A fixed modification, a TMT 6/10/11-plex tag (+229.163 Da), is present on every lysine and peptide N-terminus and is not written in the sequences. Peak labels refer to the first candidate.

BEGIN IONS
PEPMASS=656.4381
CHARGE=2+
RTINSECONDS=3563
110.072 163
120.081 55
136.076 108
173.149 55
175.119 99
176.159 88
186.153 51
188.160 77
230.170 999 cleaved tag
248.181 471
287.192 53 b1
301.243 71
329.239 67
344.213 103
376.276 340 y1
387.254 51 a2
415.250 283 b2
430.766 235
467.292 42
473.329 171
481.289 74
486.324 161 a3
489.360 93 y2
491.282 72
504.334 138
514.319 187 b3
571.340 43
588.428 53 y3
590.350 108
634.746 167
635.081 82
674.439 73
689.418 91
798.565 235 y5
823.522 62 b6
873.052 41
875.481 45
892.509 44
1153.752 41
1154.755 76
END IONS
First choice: GQVPLVIK [firm]
Modified residues: only the fixed ones | Molecular formula: C56[13C]8H112N12[15N]2O14 | Monoisotopic mass: 1310.8692 Da | Explained intensity: 46% | Bond coverage: 6 of 7 | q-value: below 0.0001 | From protein: Cullin associated and neddylation dissociated 2 (putative) (CAND2, A0A3Q2HDN1) | Taxon: Equus caballus

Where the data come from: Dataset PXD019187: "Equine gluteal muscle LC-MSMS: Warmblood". Material from Equus caballus was analysed. Recorded for this sample: strain: Warmblood; material: gluteus medius muscle; mixed groups: myofibrillar myopathy and control horses in one TMT10 set; extract: RIPA buffer protein extract, tryptic peptides. Protease: trypsin. Run on Q Exactive HF.